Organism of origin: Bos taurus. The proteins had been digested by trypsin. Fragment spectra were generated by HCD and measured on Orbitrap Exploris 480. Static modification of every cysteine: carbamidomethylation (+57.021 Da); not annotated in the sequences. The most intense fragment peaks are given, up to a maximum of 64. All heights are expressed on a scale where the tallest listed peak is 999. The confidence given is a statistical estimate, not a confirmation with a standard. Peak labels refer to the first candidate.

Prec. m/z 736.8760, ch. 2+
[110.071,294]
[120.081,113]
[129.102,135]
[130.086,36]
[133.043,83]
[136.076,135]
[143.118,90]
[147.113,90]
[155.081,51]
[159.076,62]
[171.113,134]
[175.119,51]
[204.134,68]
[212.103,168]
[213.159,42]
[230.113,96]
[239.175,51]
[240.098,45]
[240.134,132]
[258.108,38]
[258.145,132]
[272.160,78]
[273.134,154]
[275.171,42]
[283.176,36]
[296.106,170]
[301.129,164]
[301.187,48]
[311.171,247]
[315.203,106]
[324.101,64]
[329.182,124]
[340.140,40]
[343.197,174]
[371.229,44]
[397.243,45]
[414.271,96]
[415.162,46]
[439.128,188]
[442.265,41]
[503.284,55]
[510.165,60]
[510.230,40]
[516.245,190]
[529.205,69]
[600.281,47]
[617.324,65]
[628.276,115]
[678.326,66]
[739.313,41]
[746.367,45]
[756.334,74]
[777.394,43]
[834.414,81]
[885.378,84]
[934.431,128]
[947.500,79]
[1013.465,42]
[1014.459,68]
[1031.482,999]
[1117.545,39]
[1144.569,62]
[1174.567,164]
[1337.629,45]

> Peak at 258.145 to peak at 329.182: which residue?
Measured gap 71.037 versus residue mass 71.037: a match to alanine (A).

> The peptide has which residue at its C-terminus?
Lysine (K).

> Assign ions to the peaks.
y1-H2O at 129.102; y1-NH3 at 130.086; a2 at 143.118; y1 at 147.113; internal-PG at 155.081; internal-AS at 159.076; b2 at 171.113; internal-ASA-H2O at 212.103; internal-ASA at 230.113; internal-QE-H2O at 240.098; b3-H2O at 240.134; internal-QE at 258.108; b3 at 258.145; internal-SAL at 272.160; a4 at 301.187; b4-H2O at 311.171; b4 at 329.182; internal-ASAL at 343.197; a5 at 414.271; internal-PGME at 415.162; b5 at 442.265; y4 at 503.284; y9++ at 516.245; internal-PGMEN at 529.205; y5 at 617.324; internal-PGMENV at 628.276; y6 at 746.367; y8 at 934.431; y9-H2O at 1013.465; y9-NH3 at 1014.459; y9 at 1031.482; y10 at 1144.569

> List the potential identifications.
VASALPGMENVQEK - 99%
Apparently also in the isolation window: HYGPGWVSMANAGK, 2+, precursor 737.85. Ions: y2 at 204.134; y3 at 275.171; b2 at 301.129; y7 at 678.326; y8 at 777.394; y11 at 1117.545; y12 at 1174.567; y13 at 1337.629